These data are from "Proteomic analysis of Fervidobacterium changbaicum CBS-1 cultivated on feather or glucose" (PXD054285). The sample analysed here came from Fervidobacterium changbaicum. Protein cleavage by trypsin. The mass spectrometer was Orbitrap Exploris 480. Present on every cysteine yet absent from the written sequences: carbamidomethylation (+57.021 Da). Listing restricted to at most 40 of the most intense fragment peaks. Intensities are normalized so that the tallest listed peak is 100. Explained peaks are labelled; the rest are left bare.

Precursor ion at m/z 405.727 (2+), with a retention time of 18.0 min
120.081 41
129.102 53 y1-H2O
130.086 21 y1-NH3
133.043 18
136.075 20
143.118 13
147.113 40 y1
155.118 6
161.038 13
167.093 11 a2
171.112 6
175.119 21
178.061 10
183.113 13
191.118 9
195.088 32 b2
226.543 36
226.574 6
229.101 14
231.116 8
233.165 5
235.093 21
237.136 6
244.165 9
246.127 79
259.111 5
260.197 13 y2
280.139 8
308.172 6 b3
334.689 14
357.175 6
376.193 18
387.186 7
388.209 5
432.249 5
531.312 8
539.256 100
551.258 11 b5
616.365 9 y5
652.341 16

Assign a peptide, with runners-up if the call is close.
GHINELK (prob. 90%)

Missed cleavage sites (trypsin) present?
None.

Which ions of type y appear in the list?
y1, y2 and y5.